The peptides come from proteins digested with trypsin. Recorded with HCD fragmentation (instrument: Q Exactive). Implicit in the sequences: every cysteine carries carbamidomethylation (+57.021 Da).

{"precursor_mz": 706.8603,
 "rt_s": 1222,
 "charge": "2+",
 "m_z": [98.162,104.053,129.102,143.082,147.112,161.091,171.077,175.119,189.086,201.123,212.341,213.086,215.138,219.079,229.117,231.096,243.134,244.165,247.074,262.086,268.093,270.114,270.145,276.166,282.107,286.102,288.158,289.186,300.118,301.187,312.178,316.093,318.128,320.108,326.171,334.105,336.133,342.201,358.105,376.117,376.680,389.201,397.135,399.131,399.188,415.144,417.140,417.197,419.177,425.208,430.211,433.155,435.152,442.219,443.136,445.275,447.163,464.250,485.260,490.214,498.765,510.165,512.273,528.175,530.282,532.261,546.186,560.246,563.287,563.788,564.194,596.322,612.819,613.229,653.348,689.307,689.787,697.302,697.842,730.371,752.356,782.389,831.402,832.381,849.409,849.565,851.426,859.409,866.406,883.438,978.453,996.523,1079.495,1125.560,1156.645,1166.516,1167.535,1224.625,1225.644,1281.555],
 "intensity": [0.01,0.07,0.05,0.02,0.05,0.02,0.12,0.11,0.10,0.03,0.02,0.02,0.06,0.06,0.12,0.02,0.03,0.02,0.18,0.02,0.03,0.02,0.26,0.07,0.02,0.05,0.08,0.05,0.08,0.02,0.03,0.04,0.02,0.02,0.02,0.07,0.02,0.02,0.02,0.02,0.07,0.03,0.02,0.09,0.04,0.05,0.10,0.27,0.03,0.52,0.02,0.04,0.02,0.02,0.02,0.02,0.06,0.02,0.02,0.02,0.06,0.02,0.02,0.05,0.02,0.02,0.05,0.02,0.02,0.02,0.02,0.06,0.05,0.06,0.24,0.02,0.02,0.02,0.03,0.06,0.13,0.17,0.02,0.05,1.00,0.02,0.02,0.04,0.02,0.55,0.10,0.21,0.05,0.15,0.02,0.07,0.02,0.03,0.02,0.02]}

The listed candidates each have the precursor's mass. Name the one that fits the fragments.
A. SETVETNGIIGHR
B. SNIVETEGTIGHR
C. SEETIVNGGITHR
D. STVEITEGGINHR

D
Matches among the b and y ions: 6 for A, 2 for B, 3 for C and 17 for D.

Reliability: very strong
Fragment assignments:
| m/z | ion |
|---|---|
| 175.119 | y_1 +R |
| 312.178 | y_2 +H |
| 596.322 | y_5 +GIN |
| 653.348 | y_6 +G |
| 782.389 | y_7 +E |
| 883.438 | y_8 +T |
| 442.219 | y_8^2 |
| 996.523 | y_9 +I |
| 498.765 | y_9^2 |
| 1125.560 | y_10 +E |
| 563.287 | y_10^2 |
| 1224.625 | y_11 +V |
| 612.819 | y_11^2 |
| 189.086 | b_2 +ST |
| 288.158 | b_3 +V |
| 417.197 | b_4 +E |
| 530.282 | b_5 +I |
| 866.406 | y_8-NH3 |
| 171.077 | b_2-H2O |
| 270.145 | b_3-H2O |
| 399.188 | b_4-H2O |
| 512.273 | b_5-H2O |
| 161.091 | a_2 |
| 389.201 | a_4 |
| 342.201 | int VEI |
| 563.788 | y_10^2 13C |